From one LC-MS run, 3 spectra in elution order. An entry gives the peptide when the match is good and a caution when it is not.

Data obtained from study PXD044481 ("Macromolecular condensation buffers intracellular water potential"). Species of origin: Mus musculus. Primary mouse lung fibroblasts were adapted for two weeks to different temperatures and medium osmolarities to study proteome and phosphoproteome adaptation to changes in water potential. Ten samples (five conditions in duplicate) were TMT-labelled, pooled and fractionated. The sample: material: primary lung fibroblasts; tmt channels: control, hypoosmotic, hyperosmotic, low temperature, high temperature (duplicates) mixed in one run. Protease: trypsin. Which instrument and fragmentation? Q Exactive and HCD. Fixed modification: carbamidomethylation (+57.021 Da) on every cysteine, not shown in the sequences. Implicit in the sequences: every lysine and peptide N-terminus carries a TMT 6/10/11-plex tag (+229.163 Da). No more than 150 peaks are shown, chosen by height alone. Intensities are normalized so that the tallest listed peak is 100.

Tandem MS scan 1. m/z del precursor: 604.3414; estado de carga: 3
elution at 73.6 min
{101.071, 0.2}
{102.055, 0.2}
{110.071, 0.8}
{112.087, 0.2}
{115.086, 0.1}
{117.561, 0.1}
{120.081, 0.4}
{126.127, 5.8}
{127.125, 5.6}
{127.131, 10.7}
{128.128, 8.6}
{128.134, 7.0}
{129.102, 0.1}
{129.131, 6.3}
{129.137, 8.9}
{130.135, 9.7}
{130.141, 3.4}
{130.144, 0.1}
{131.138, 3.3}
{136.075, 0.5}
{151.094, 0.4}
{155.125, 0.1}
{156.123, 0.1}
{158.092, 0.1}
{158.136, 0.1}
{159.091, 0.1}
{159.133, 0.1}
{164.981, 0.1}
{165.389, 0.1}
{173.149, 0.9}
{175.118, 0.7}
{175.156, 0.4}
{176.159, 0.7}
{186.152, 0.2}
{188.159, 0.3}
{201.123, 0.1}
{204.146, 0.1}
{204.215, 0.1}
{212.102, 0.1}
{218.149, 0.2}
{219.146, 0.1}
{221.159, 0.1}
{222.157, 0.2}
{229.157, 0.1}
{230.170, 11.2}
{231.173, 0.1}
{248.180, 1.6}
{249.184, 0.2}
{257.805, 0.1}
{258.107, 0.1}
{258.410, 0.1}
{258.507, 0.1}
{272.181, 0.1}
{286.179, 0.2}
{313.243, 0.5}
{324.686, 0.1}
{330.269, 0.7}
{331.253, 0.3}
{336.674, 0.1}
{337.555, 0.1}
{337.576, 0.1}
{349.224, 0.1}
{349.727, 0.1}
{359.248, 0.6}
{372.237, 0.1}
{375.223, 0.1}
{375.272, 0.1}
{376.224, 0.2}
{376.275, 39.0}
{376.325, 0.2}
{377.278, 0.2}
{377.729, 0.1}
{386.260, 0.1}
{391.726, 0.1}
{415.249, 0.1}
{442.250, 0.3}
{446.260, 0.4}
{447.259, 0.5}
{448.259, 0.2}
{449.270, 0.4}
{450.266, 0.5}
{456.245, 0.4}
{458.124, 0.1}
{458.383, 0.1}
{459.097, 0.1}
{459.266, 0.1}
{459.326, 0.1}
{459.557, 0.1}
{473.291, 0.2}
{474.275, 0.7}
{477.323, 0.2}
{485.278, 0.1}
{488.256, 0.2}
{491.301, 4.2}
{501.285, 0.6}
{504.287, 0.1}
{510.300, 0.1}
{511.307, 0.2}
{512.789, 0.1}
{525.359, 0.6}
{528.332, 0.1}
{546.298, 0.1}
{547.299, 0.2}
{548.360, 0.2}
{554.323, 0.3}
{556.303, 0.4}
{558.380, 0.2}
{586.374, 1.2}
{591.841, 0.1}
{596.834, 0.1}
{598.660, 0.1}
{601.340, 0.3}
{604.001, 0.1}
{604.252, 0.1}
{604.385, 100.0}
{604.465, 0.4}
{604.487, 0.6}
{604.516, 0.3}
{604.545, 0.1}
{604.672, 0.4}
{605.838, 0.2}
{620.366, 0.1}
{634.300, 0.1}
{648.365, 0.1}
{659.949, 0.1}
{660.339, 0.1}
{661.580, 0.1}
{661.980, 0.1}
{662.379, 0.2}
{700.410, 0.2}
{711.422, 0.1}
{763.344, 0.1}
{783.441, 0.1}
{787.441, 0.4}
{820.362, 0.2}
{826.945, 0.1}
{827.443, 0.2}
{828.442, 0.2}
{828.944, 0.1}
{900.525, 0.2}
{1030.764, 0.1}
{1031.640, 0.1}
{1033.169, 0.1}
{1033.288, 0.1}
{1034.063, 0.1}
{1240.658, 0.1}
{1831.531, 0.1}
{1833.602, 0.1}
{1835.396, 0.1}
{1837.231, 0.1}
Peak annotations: 175.118 [y_1 +R], 488.256 [y_4 +ANQ], 601.340 [y_5 +L], 700.410 [y_6 +V], 787.441 [y_7 +S], 900.525 [y_8 +L], 1240.658 [y_11 +PNE], 229.157 [b_2²⁺ +AR], 286.179 [b_3²⁺ +N], 391.726 [b_5²⁺ +PN], 456.245 [b_6²⁺ +E], 512.789 [b_7²⁺ +L], 556.303 [b_8²⁺ +S], 662.379 [b_10²⁺ +VL], 158.092 [y_1-NH3], 442.250 [y_8-NH3²⁺], 554.323 [b_3-NH3], 504.287 [b_7-NH3²⁺], 547.299 [b_8-H2O²⁺], 596.834 [b_9-H2O²⁺], 598.660 [p-NH3³⁺], 101.071 [imm(Q)], 102.055 [imm(E)], 112.087 [imm(R-NH3)], 230.170 [tag ion], 126.127 [reporter ion], 127.125 [reporter ion], 127.131 [reporter ion], 128.128 [reporter ion], 128.134 [reporter ion], 129.131 [reporter ion], 129.137 [reporter ion], 130.135 [reporter ion], 130.141 [reporter ion], 130.144 [reporter ion], 131.138 [reporter ion], 231.173 [tag ion iso1]
Leading candidate: ARNPNELSVLANQR, low or DLAANEISIYDK picked at isotope +1, very low

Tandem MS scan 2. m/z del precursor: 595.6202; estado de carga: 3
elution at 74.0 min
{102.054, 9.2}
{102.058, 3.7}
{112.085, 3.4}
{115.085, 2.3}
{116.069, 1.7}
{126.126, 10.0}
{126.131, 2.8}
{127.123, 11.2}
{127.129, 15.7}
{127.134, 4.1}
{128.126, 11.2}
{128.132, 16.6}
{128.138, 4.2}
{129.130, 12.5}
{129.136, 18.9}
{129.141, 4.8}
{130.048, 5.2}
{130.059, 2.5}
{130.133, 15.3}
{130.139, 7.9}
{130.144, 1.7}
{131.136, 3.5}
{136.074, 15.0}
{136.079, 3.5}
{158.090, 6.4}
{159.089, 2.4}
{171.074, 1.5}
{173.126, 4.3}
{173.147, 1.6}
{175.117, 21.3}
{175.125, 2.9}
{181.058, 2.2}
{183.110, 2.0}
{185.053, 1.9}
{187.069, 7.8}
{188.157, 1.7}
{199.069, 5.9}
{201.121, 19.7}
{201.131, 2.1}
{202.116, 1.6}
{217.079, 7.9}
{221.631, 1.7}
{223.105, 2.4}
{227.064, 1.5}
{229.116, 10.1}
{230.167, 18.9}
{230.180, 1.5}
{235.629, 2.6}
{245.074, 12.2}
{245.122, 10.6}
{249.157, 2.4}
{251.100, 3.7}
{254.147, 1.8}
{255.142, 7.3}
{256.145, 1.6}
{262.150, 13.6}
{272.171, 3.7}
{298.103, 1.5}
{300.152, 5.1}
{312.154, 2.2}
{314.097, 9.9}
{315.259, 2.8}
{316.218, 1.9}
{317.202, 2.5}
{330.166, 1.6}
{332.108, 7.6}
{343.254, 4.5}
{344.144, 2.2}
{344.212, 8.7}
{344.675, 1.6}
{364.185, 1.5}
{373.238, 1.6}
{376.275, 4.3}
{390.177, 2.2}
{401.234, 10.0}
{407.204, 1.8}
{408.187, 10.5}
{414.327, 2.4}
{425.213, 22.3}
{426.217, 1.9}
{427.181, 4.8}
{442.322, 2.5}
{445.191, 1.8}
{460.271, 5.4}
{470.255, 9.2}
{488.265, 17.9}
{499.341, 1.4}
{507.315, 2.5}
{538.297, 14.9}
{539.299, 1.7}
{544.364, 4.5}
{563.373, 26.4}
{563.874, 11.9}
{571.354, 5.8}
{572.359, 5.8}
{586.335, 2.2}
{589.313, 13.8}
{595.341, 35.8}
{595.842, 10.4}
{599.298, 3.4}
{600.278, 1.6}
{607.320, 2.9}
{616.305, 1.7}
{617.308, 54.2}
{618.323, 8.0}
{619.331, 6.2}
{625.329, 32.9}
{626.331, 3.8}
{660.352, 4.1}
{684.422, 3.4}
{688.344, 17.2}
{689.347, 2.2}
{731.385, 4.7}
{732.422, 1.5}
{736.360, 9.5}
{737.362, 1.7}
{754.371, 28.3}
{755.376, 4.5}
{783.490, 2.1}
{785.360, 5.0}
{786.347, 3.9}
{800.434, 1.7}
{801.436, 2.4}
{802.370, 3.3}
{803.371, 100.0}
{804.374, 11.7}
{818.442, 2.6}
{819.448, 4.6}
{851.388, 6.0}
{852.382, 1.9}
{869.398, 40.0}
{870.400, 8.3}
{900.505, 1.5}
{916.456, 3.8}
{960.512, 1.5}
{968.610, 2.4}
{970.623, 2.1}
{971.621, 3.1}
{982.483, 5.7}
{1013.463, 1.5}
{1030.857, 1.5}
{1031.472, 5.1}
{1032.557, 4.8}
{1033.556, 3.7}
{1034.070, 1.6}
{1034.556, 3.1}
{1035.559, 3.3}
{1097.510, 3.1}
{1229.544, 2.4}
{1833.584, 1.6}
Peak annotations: 175.117 [y_1 +R], 262.150 [y_2 +S], 425.213 [y_3 +Y], 538.297 [y_4 +L], 625.329 [y_5 +S], 754.371 [y_6 +E], 869.398 [y_7 +D], 982.483 [y_8 +I], 1097.510 [y_9 +D], 344.212 [b_1 +N], 401.234 [b_2 +G], 488.265 [b_3 +S], 617.308 [b_4 +E], 688.344 [b_5 +A], 803.371 [b_6 +D], 916.456 [b_7 +I], 158.090 [y_1-NH3], 245.122 [y_2-NH3], 407.204 [y_3-H2O], 408.187 [y_3-NH3], 607.320 [y_5-H2O], 736.360 [y_6-H2O], 851.388 [y_7-H2O], 470.255 [b_3-H2O], 599.298 [b_4-H2O], 600.278 [b_4-NH3], 785.360 [b_6-H2O], 786.347 [b_6-NH3], 1013.463 [b_8-H2O], 1229.544 [b_10-H2O], 316.218 [a_1], 373.238 [a_2], 460.271 [a_3], 589.313 [a_4], 660.352 [a_5], 173.126 [internal SL-CO], 183.110 [internal SL-H2O], 187.069 [internal AD], 199.069 [internal SE-H2O], 201.121 [internal SL], 217.079 [internal SE], 223.105 [internal YS-CO], 227.064 [internal DE-H2O], 229.116 [internal DI], 245.074 [internal DE], 251.100 [internal YS], 300.152 [internal ADI], 312.154 [internal ESL-H2O], 314.097 [internal DES-H2O], 330.166 [internal ESL], 332.108 [internal DES], 344.144 [internal DID], 364.185 [internal SLY], 445.191 [internal IDES], 102.054 [imm(E)], 112.085 [imm(R-NH3)], 136.074 [imm(Y)], 230.167 [tag ion], 126.126 [reporter ion], 126.131 [reporter ion], 127.123 [reporter ion], 127.129 [reporter ion], 127.134 [reporter ion], 128.126 [reporter ion], 128.132 [reporter ion], 128.138 [reporter ion], 129.130 [reporter ion], 129.136 [reporter ion], 129.141 [reporter ion], 130.133 [reporter ion], 130.139 [reporter ion], 130.144 [reporter ion], 131.136 [reporter ion], 426.217 [y_3 iso1], 539.299 [y_4 iso1], 626.331 [y_5 iso1], 689.347 [b_5 iso1], 737.362 [y_6-H2O iso1], 755.376 [y_6 iso1], 804.374 [b_6 iso1], 870.400 [y_7 iso1]
Leading candidate: NGSEADIDESLYSR, high
Monoisotopic mass: 1783.8427 Da
Organism: Mus musculus

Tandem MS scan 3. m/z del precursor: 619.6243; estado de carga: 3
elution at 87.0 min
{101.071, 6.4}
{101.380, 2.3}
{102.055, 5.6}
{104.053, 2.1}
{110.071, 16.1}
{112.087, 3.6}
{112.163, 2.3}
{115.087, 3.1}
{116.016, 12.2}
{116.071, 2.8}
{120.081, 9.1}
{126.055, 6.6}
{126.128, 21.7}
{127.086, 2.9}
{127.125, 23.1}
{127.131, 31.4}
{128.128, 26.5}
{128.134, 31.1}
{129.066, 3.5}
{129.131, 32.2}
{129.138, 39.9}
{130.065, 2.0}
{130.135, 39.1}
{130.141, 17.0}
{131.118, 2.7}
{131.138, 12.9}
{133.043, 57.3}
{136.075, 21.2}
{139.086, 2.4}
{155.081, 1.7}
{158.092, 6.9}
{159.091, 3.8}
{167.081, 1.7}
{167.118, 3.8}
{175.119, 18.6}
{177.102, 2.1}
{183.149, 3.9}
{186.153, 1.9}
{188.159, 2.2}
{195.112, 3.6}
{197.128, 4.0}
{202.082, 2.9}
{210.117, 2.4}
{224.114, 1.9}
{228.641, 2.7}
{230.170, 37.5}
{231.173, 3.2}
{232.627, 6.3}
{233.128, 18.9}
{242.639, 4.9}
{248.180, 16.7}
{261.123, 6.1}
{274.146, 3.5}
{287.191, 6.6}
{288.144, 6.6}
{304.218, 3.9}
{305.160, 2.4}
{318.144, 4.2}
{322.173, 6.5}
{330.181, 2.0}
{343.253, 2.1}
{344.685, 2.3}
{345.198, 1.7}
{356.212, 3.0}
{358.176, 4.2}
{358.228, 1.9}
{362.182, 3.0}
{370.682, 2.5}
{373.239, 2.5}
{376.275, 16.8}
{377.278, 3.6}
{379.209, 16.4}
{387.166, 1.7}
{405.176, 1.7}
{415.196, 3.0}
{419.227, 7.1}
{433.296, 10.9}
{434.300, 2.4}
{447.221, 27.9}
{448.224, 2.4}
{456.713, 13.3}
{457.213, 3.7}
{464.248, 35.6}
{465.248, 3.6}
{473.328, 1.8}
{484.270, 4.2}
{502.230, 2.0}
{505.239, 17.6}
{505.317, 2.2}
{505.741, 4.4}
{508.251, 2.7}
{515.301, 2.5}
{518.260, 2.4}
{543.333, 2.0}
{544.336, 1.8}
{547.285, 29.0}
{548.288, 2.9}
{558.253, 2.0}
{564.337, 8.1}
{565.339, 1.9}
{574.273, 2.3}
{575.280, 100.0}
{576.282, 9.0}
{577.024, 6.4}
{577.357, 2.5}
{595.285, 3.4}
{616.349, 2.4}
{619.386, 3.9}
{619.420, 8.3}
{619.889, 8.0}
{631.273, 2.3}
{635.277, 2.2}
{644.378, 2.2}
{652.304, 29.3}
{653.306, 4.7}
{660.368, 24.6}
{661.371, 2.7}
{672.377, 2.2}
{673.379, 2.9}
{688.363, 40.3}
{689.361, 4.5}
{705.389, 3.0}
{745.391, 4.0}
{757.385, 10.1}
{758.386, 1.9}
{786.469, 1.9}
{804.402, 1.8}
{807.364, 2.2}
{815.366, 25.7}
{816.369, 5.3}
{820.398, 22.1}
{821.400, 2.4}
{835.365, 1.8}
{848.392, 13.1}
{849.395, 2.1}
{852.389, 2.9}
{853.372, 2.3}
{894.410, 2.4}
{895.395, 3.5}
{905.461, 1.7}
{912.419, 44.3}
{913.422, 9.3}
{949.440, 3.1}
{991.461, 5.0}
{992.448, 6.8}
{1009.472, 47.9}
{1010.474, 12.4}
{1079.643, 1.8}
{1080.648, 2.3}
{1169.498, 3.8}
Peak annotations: 175.119 [y_1 +R], 379.209 [y_3 +GF], 508.251 [y_4 +E], 595.285 [y_5 +S], 652.304 [y_6 +G], 815.366 [y_7 +Y], 912.419 [y_8 +P], 456.713 [y_8²⁺], 1009.472 [y_9 +P], 505.239 [y_9²⁺], 1169.498 [y_10 +C], 287.191 [b_1 +G], 447.221 [b_2 +C], 575.280 [b_3 +Q], 688.363 [b_4 +L], 848.392 [b_5 +C], 158.092 [y_1-NH3], 305.160 [y_2-NH3], 362.182 [y_3-NH3], 635.277 [y_6-NH3], 318.144 [y_6-NH3²⁺], 894.410 [y_8-H2O], 895.395 [y_8-NH3], 991.461 [y_9-H2O], 992.448 [y_9-NH3], 558.253 [b_3-NH3], 419.227 [a_2], 547.285 [a_3], 660.368 [a_4], 820.398 [a_5], 167.118 [internal PP-CO], 195.112 [internal PP], 233.128 [internal PY-CO], 261.123 [internal PY], 358.176 [internal PPY], 405.176 [internal PYGS], 415.196 [internal PPYG], 502.230 [internal PPYGS], 631.273 [internal PPYGSE], 101.071 [imm(Q)], 102.055 [imm(E)], 112.087 [imm(R-NH3)], 120.081 [imm(F)], 133.043 [imm(C(cam))], 136.075 [imm(Y)], 230.170 [tag ion], 126.128 [reporter ion], 127.125 [reporter ion], 127.131 [reporter ion], 128.128 [reporter ion], 128.134 [reporter ion], 129.131 [reporter ion], 129.138 [reporter ion], 130.135 [reporter ion], 130.141 [reporter ion], 131.138 [reporter ion], 231.173 [tag ion iso1], 448.224 [b_2 iso1], 457.213 [y_8²⁺ iso1], 505.741 [y_9²⁺ iso1], 548.288 [a_3 iso1], 576.282 [b_3 iso1], 653.306 [y_6 iso1], 661.371 [a_4 iso1], 689.361 [b_4 iso1], 816.369 [y_7 iso1], 821.400 [a_5 iso1], 849.395 [b_5 iso1], 913.422 [y_8 iso1], 1010.474 [y_9 iso1]
Leading candidate: GCQLCPPYGSEGFR, high
Monoisotopic mass: 1855.8548 Da
Organism: Mus musculus